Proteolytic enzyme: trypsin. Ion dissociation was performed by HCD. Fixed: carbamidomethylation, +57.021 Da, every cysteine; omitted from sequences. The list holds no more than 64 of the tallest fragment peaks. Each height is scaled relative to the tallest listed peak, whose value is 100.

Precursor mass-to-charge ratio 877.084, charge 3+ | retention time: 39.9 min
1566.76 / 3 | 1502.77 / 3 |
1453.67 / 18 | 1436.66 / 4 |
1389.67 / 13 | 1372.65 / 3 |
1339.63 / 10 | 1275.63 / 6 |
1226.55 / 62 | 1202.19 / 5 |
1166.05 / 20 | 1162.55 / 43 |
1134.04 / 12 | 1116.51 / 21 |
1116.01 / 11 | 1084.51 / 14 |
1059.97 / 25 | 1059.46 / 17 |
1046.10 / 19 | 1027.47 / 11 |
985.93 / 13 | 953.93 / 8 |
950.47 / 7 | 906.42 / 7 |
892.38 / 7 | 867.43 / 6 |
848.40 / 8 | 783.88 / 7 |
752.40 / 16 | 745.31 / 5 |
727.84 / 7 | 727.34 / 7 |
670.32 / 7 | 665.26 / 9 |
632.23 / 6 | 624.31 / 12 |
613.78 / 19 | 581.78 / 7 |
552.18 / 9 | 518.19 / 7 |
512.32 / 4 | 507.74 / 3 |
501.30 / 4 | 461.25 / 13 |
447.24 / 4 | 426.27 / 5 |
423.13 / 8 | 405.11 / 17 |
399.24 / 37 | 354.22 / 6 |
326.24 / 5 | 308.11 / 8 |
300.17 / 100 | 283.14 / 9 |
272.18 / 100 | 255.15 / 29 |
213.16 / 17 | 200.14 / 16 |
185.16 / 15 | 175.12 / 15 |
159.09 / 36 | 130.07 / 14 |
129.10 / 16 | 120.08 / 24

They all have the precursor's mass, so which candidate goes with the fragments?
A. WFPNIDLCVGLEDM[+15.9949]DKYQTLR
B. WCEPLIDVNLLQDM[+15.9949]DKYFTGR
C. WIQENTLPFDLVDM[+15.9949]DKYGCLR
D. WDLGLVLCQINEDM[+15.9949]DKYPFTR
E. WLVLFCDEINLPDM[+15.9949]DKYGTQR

E (WLVLFCDEINLPDM[+15.9949]DKYGTQR). Per candidate, the matched b and y ions number 1 for A, 2 for B, 2 for C, 1 for D and 21 for E.

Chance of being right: 99%
Peak labels:
- immonium F, 120.08
- immonium W, 159.09
- y1, 175.12
- int(LV-CO), 185.16
- int(LV), 213.16
- a2, 272.18
- b2, 300.17
- int(FC), 308.11
- int(LVL), 326.24
- b3, 399.24
- int(CDE), 405.11
- int(FCD), 423.13
- y4, 461.25
- y8 2+, 507.74
- b4, 512.32
- int(CDEI), 518.19
- int(FCDE), 552.18
- y10-CH4SO 2+, 581.78
- y10 2+, 613.78
- y5, 624.31
- y11 2+, 670.32
- y12 2+, 727.34
- y12 2+ isotope, 727.84
- y6, 752.40
- y13 2+, 783.88
- y14 2+, 848.40
- y7, 867.43
- y8-CH4SO, 950.47
- y16-CH4SO 2+, 953.93
- y16 2+, 985.93
- y17-CH4SO 2+, 1027.47
- y17 2+, 1059.46
- y17 2+ isotope, 1059.97
- y18 2+, 1116.01
- y18 2+ isotope, 1116.51
- y10-CH4SO, 1162.55
- y10, 1226.55
- y11-CH4SO, 1275.63
- y11, 1339.63
- y12-CH4SO, 1389.67
- y12-NH3, 1436.66
- y12, 1453.67
- y13, 1566.76